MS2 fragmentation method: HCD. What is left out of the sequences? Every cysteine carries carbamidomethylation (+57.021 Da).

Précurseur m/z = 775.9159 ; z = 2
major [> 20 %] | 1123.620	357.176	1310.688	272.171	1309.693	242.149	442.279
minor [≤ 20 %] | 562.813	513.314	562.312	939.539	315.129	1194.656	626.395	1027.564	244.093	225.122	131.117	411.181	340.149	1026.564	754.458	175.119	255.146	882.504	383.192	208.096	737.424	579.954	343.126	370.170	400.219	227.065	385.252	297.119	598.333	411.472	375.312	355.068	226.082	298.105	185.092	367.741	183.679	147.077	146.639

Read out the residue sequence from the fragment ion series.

Precursor (2+) at m/z 775.9159: neutral mass 1549.817 Da.

Take water plus a proton (19.018) as the start and read the y series from the C-terminus:
y1 175.119: +156.101 = R
y2 272.171: +97.052 = P
y3 385.252: +113.081 = L/I
y4 442.279: +57.027 = G
y5 513.314: +71.035 = A
y6 626.395: +113.081 = L/I
y7 754.458: +128.063 = Q
y8 882.504: +128.046 = Q
y9 939.539: +57.035 = G
y10 1026.564: +87.025 = S
y11 1123.620: +97.056 = P
y12 1194.656: +71.036 = A
y13 1309.693: +115.037 = D
The whole peptide (MH+) lies 241.13 above the last y ion, matching tentatively L/I + Q, order unknown

b ladder as read from the N-terminus, with a proton (1.007) as the base:
b2 242.149: +241.142 = tentatively L/I + Q, order unknown
b3 357.176: +115.027 = D

What the steps support is [241.142 Da]DAPSGQQLAGLPR; they leave the rest open. L stands for leucine or isoleucine, which have the same mass.

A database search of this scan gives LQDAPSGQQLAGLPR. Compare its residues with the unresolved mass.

Gap 241.142 -> LQ (241.143)
Peptide mass: 1549.821 Da (calculated).

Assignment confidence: 99%
Fragment assignments: y1 +R = 175.119, y2 +P = 272.171, y3 +L = 385.252, y4 +G = 442.279, y5 +A = 513.314, y6 +L = 626.395, y7 +Q = 754.458, y8 +Q = 882.504, y9 +G = 939.539, y10 +S = 1026.564, y11 +P = 1123.620, y11^2 = 562.312, y12 +A = 1194.656, y13 +D = 1309.693, b2 +LQ = 242.149, b3 +D = 357.176, y2-NH3 = 255.146, y7-NH3 = 737.424, b2-NH3 = 225.122, b3-NH3 = 340.149, b4-NH3 = 411.181, internal-PS = 185.092, internal-QD = 244.093, internal-QDA = 315.129, internal-PSGQ = 370.170, y11^2 13C = 562.813, y13 13C = 1310.688